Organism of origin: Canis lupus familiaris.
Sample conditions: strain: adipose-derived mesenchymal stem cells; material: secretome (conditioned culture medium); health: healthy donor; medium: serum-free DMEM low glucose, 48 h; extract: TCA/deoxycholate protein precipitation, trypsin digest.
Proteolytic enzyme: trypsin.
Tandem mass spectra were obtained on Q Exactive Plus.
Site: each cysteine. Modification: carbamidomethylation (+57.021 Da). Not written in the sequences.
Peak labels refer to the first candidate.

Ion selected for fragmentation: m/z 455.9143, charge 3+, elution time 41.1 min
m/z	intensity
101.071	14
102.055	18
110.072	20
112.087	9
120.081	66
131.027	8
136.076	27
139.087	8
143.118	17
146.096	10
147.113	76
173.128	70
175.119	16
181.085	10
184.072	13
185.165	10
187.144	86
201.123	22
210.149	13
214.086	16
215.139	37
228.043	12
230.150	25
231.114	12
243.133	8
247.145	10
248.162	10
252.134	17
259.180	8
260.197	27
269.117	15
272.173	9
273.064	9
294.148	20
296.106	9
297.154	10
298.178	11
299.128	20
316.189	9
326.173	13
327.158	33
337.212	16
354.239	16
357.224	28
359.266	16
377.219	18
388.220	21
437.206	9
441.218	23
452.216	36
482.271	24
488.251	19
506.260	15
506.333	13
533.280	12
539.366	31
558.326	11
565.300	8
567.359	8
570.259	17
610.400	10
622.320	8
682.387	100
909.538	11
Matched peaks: 147.11 y1 +K | 248.16 y2 +T | 452.22 y4 +GM[Oxidation] | 565.30 y5 +I | 622.32 y6 +G | 215.14 b2 +TL | 316.19 b3 +T | 230.15 y2-H2O | 388.22 y4-CH4SO | 558.33 y6-CH4SO | 298.18 b3-H2O | 187.14 a2
Leading candidate: TLTLVDTGIGM[Oxidation]TK
Posterior probability: 50%
Alternatives: TLTIVDTGIGM[Oxidation]TK, probability 50%
Neutral mass: 1364.721 Da